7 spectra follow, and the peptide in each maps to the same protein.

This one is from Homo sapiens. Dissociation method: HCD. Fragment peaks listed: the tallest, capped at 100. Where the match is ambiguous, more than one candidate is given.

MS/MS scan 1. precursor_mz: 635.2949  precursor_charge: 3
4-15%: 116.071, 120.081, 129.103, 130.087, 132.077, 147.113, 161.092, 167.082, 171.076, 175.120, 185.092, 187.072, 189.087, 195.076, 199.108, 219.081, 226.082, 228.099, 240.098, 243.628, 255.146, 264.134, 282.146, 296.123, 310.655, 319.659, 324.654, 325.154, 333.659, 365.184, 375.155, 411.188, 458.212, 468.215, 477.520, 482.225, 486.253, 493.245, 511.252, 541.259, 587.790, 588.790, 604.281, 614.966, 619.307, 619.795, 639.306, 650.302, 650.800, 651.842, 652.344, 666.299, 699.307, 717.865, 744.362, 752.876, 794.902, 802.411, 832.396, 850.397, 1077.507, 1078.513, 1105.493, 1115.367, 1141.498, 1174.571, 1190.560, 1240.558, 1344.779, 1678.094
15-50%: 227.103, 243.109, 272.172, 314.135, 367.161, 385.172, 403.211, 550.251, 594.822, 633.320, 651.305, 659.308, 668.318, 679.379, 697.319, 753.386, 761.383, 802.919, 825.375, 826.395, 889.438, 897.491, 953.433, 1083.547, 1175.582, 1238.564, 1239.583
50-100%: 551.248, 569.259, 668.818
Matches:
1. PESAPSPPSTQQFM[Oxidation]MPR | probable, 95%
Peak labels: immonium F at 120.081 | int ST-CO at 161.092 | int PS-H2O at 167.082 | int ST-H2O at 171.076 | y1+ at 175.120 | int PS at 185.092 | int ST at 189.087 | a2+ at 199.108 | b2+ at 227.103 | y2-NH3+ at 255.146 | int PSP-H2O at 264.134 | y2+ at 272.172 | int PSP at 282.146 | b3-H2O+ at 296.123 | b3+ at 314.135 | b4-H2O+ at 367.161 | b4+ at 385.172 | y3+ at 403.211 | b5+ at 482.225 | y4-CH4SO+ at 486.253 | int PPSTQ at 511.252 | a6+ at 541.259 | y4+ at 550.251 | b6-H2O+ at 551.248 | b6+ at 569.259 | y10-CH4SO++ at 587.790 | y10++ at 619.795 | y5-CH4SO+ at 633.320 | int PPSTQQ at 639.306 | y11-H2O++ at 659.308 | b7+ at 666.299 | y11++ at 668.318 | y11++ isotope at 668.818 | y5+ at 697.319 | y6+ at 825.375 | b9-H2O+ at 832.396 | b9+ at 850.397 | y7-CH4SO+ at 889.438 | y7+ at 953.433 | y9+ at 1141.498 | y10-CH4SO+ at 1174.571 | y10+ at 1238.564

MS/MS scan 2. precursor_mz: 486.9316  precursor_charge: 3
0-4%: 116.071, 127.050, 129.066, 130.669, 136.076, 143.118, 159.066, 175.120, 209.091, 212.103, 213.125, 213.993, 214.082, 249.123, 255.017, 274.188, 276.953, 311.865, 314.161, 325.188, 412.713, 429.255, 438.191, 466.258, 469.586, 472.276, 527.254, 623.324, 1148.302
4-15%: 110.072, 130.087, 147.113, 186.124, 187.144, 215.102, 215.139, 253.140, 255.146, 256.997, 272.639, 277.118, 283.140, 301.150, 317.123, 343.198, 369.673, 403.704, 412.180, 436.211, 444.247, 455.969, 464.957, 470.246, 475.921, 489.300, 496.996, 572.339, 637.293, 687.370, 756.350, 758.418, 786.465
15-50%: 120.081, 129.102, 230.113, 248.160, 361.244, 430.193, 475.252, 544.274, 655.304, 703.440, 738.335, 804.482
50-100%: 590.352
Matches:
1. DGKEPQTITQLTK | secure, 99%
Peak labels: y2-NH3++ at 116.071 | y1-H2O+ at 129.102 | y1-NH3+ at 130.087 | y1+ at 147.113 | int GK at 186.124 | int TI-CO at 187.144 | int QT-H2O at 212.103 | int TI at 215.139 | int QT at 230.113 | y2+ at 248.160 | b3-H2O+ at 283.140 | b3+ at 301.150 | int QTI-H2O at 325.188 | int QTI at 343.198 | y3+ at 361.244 | b7-H2O++ at 369.673 | b4-H2O+ at 412.180 | b4+ at 430.193 | int QTIT at 444.247 | y4-NH3+ at 472.276 | y4+ at 489.300 | y5-H2O+ at 572.339 | y5+ at 590.352 | b6-H2O+ at 637.293 | b6+ at 655.304 | y6+ at 703.440 | b7-H2O+ at 738.335 | b7+ at 756.350 | y7-H2O+ at 786.465 | y7+ at 804.482

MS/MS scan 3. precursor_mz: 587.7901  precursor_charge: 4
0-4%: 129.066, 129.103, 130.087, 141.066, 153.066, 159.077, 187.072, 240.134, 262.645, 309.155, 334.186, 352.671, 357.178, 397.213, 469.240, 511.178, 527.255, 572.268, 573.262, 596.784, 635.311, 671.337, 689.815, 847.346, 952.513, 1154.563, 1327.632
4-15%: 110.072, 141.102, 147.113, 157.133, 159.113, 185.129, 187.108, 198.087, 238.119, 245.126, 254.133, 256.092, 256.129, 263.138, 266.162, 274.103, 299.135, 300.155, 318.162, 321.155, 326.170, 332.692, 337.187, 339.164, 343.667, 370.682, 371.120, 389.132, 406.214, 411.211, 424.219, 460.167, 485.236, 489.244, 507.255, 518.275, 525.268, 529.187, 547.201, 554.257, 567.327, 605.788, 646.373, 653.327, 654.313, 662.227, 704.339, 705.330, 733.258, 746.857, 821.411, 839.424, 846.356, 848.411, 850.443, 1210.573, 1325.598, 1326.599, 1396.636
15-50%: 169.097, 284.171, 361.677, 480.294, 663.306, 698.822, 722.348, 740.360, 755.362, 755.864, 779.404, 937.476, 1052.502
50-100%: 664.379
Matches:
1. PAPASTQSVLADGTDSADPSPVHK | secure, 99%
Peak labels: immonium H at 110.072 | y1-H2O+ at 129.103 | y1-NH3+ at 130.087 | int AS-H2O at 141.066 | a2+ at 141.102 | y1+ at 147.113 | int LA-CO at 157.133 | int AS at 159.077 | int SV-CO at 159.113 | b2+ at 169.097 | int LA at 185.129 | int AD at 187.072 | int SV at 187.108 | int PAS-H2O at 238.119 | int APA at 240.134 | int DGT-H2O at 256.092 | int PAS at 256.129 | y2-H2O+ at 266.162 | int DGT at 274.103 | y2+ at 284.171 | int LAD at 300.155 | y6++ at 332.692 | int PVH at 334.186 | b4+ at 337.187 | int PAST at 357.178 | int DGTD at 389.132 | b5-H2O+ at 406.214 | b5+ at 424.219 | y9++ at 469.240 | y4+ at 480.294 | int PASTQ at 485.236 | b6-H2O+ at 507.255 | int PSPVH at 518.275 | b6+ at 525.268 | y5+ at 567.327 | int PASTQS at 572.268 | y12-H2O++ at 596.784 | y12++ at 605.788 | b7-H2O+ at 635.311 | y6-H2O+ at 646.373 | b7+ at 653.327 | y13++ at 663.306 | y6+ at 664.379 | y14-H2O++ at 689.815 | y14++ at 698.822 | b8-H2O+ at 722.348 | b8+ at 740.360 | y15-NH3++ at 746.857 | y15++ at 755.362 | y15++ isotope at 755.864 | y7+ at 779.404 | b9-H2O+ at 821.411 | b9+ at 839.424 | y17++ at 848.411 | y8+ at 850.443 | y9+ at 937.476 | b10+ at 952.513 | y10+ at 1052.502 | y12+ at 1210.573 | y13+ at 1325.598 | y13+ isotope at 1326.599 | y14+ at 1396.636

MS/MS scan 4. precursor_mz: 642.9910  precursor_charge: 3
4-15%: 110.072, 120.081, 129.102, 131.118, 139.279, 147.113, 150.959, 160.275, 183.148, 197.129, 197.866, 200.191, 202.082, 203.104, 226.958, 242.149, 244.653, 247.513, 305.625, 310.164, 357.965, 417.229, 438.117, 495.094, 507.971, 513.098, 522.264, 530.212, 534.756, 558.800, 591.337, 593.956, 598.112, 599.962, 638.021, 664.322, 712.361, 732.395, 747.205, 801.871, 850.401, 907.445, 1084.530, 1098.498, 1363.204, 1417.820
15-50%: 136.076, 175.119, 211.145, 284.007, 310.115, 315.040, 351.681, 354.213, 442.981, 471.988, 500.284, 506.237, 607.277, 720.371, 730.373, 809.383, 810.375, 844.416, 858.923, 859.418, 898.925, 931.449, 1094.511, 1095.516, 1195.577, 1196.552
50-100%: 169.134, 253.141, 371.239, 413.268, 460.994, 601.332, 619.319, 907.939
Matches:
1. LPVGDHLTYSNETEPVR | secure, 99%
Peak labels: immonium H at 110.072 | immonium Y at 136.076 | int PV-CO at 169.134 | y1+ at 175.119 | a2+ at 183.148 | int PV at 197.129 | int SN at 202.082 | b2+ at 211.145 | int GDH at 310.115 | b6++ at 310.164 | y3-NH3+ at 354.213 | y3+ at 371.239 | b8++ at 417.229 | y4+ at 500.284 | int PVGDH at 506.237 | y5+ at 601.332 | b6+ at 619.319 | y6-H2O+ at 712.361 | y6+ at 730.373 | b7+ at 732.395 | y14++ at 809.383 | y7+ at 844.416 | y15-NH3++ at 850.401 | y15++ at 858.923 | y16-NH3++ at 898.925 | y16++ at 907.445 | y8+ at 931.449 | y9+ at 1094.511 | y9+ isotope at 1095.516 | y10+ at 1195.577

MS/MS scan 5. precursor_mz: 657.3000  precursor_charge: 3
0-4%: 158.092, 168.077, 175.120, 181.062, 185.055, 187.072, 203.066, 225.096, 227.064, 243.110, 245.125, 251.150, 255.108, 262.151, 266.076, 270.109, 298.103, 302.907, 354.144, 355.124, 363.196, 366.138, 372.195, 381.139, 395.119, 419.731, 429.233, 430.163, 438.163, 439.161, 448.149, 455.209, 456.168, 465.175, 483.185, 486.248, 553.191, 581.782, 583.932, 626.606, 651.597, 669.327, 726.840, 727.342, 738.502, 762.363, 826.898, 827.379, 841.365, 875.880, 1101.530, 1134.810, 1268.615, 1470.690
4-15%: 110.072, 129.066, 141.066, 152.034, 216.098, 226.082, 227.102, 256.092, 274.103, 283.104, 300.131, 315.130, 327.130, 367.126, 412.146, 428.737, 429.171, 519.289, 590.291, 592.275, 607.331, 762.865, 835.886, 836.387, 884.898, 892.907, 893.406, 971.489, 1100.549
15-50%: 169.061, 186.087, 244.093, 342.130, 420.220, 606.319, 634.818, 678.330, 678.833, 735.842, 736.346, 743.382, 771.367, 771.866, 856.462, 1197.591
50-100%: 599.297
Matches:
1. GQNEADSAPEDLHSVGTSR | secure, 99%
Peak labels: immonium H at 110.072 | a2+ at 158.092 | b2-H2O+ at 168.077 | b2-NH3+ at 169.061 | y1+ at 175.120 | int DS-H2O at 185.055 | b2+ at 186.087 | int AD at 187.072 | int DS at 203.066 | int NE-CO at 216.098 | int HS at 225.096 | int NE-H2O at 226.082 | int PE at 227.102 | int QN at 243.110 | int NE at 244.093 | y2-NH3+ at 245.125 | int LH at 251.150 | int ADS-H2O at 256.092 | y2+ at 262.151 | int ADS at 274.103 | b3-NH3+ at 283.104 | b3+ at 300.131 | int NEA at 315.130 | int PED at 342.130 | y3+ at 363.196 | y7++ at 372.195 | b4-NH3+ at 412.146 | y8-H2O++ at 419.731 | y4+ at 420.220 | y8++ at 428.737 | b4+ at 429.171 | b5-NH3+ at 483.185 | y9++ at 486.248 | y5+ at 519.289 | y11-H2O++ at 590.291 | int PEDLH at 592.275 | y11++ at 599.297 | y6+ at 606.319 | y12++ at 634.818 | y13-H2O++ at 669.327 | y13++ at 678.330 | y13++ isotope at 678.833 | y14-H2O++ at 726.840 | y14-NH3++ at 727.342 | y14++ at 735.842 | y14++ isotope at 736.346 | y7+ at 743.382 | y15-H2O++ at 762.363 | y15-NH3++ at 762.865 | y15++ at 771.367 | y15++ isotope at 771.866 | y16-NH3++ at 827.379 | y16++ at 835.886 | y8+ at 856.462 | y17++ at 892.907 | y17++ isotope at 893.406 | y9+ at 971.489 | y10+ at 1100.549 | y11+ at 1197.591 | y12+ at 1268.615 | y14+ at 1470.690

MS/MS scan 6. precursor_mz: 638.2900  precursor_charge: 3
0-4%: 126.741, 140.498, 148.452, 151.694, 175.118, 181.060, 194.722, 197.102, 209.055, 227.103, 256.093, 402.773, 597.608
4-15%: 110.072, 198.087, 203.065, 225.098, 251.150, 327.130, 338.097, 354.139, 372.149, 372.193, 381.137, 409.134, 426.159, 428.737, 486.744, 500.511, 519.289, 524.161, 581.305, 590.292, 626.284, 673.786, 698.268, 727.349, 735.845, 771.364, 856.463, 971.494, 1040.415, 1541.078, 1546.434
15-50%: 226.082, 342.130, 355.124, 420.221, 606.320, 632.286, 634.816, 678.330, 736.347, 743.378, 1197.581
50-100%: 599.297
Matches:
1. QNEADSAPEDLHSVGTSR | secure, 99%
Peak labels: immonium H at 110.072 | y1+ at 175.118 | int DS at 203.065 | b2-H2O+ at 225.098 | b2-NH3+ at 226.082 | int PE at 227.103 | int LH at 251.150 | int PED at 342.130 | b3-H2O+ at 354.139 | b3-NH3+ at 355.124 | b3+ at 372.149 | y7++ at 372.193 | y4+ at 420.221 | b4-NH3+ at 426.159 | y8++ at 428.737 | y5+ at 519.289 | y11-H2O++ at 590.292 | y11++ at 599.297 | y6+ at 606.320 | precursor-H2O+++ at 632.286 | y12++ at 634.816 | y13++ at 678.330 | b7-H2O+ at 698.268 | y14++ at 735.845 | y14++ isotope at 736.347 | y7+ at 743.378 | y15++ at 771.364 | y8+ at 856.463 | y9+ at 971.494 | y11+ at 1197.581

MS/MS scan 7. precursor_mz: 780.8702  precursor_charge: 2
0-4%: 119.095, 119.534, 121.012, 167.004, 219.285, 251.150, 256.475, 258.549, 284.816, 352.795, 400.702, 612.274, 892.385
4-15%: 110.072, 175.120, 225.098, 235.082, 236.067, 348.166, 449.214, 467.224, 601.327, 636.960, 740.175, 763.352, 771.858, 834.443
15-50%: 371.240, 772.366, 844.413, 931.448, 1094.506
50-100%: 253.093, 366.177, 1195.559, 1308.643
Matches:
1. DHLTYSNETEPVR | secure, 99%
Peak labels: immonium H at 110.072 | y1+ at 175.120 | a2+ at 225.098 | b2-H2O+ at 235.082 | int HL at 251.150 | b2+ at 253.093 | b3-H2O+ at 348.166 | b3+ at 366.177 | y3+ at 371.240 | b4-H2O+ at 449.214 | b4+ at 467.224 | y5+ at 601.327 | b5-H2O+ at 612.274 | precursor-H2O++ at 771.858 | y7+ at 844.413 | y8+ at 931.448 | y9+ at 1094.506 | y10+ at 1195.559 | y11+ at 1308.643

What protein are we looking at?
Protein FAM13C (FAM13C, Q8NE31).

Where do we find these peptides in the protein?
PAPASTQSVLADGTDSADPSPVHK (181-204), GQNEADSAPEDLHSVGTSR (206-224), QNEADSAPEDLHSVGTSR (207-224), PESAPSPPSTQQFMMPR (254-270), DGKEPQTITQLTK (279-291), LPVGDHLTYSNETEPVR (470-486), DHLTYSNETEPVR (474-486).

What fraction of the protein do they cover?
Covered residues: 90/585 (15%).